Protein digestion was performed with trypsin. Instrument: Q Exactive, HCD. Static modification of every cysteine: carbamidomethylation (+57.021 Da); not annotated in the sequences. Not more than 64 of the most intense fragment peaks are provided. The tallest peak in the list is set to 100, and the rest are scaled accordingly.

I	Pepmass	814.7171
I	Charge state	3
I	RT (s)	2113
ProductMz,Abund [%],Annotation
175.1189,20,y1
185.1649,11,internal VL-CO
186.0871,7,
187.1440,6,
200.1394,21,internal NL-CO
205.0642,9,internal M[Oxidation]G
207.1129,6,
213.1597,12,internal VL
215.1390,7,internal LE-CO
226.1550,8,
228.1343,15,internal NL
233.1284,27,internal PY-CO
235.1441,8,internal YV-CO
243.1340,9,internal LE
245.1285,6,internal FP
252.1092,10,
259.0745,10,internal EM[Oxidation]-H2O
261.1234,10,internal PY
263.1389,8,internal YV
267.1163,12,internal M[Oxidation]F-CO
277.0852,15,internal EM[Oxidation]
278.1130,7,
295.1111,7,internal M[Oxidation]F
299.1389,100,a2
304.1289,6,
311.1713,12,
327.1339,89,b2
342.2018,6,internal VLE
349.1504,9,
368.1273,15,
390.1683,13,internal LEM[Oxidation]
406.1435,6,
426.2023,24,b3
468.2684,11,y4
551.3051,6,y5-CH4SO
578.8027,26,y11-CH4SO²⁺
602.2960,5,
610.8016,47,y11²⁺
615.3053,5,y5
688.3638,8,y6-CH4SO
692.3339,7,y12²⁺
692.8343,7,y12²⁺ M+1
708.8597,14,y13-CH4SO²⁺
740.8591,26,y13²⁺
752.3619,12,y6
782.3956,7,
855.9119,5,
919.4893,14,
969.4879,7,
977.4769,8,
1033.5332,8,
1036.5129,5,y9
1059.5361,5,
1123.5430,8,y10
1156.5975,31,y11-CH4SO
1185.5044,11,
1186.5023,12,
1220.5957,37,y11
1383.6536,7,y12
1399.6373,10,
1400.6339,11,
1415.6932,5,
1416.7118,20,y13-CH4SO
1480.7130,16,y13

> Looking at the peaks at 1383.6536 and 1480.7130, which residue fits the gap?
The peaks are 97.0594 apart, matching proline (P) with residue mass 97.0528.

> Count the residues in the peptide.
20 residues in total.

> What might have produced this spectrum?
{"YYVLEM[Oxidation]FPYPSGNLHM[Oxidation]GHVR": "near certain"}

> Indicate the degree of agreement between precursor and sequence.
The calculated m/z is 814.7172, so the error is -0.1 ppm.

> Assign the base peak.
m/z 299.1389 is assigned as a2, that is, the first 2 residues (YY), charge 1+, minus CO.

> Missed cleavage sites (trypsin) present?
None present.